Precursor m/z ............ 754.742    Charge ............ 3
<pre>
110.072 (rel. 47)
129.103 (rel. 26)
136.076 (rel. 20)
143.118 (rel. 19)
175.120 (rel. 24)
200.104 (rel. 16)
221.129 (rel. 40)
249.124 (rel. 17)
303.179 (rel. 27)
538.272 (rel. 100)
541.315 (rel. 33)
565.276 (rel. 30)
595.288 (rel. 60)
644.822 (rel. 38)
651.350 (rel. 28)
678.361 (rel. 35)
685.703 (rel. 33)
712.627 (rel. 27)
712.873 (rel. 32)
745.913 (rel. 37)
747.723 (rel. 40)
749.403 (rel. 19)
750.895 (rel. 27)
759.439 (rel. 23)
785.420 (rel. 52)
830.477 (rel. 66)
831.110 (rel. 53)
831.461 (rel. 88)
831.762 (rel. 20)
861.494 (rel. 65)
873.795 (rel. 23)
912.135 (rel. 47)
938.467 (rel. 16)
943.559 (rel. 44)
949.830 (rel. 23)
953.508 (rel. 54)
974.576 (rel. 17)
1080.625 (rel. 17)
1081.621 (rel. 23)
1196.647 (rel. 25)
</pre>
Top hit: TFEKDAFVHNVIPLIPMYK - 90%
Elemental formula: C108H164N24O27S
Explained intensity: 33%
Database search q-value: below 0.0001
Source protein: FeMo cofactor biosynthesis protein NifB (MMP0658, Q6LZH0)
Position in protein: 216-234
Protein's organism: Methanococcus maripaludis
Measured neutral mass: 2261.204 Da
Order taken from the database: T1-F2, E3-V8, H9-N10, P13-L14, P16-K19
Annotated peaks:
110.072,immonium H
129.103,y1-H2O+
136.076,immonium Y
221.129,a2+
249.124,b2+
538.272,y4+
595.288,b10++
644.822,b11++
651.350,y5+
861.494,y7+
938.467,b8+
974.576,y8+
Another precursor seems to contribute: AGALDHLATLLEQR [z=2] - y1+ 175.120, b3+ 200.104, y2+ 303.179, b6+ 565.276, b7+ 678.361, y6+ 759.439, y7+ 830.477, y8+ 943.559, y9+ 1080.625

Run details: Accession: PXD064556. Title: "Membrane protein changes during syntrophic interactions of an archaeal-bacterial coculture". The study covers Nitratidesulfovibrio vulgaris str. Hildenborough and Methanococcus maripaludis S2. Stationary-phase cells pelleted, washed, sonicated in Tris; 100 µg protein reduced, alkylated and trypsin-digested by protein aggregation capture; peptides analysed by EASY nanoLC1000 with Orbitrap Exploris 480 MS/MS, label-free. Digestion: trypsin. The peptide ions were fragmented by HCD; the mass spectrometer was Orbitrap Exploris 480.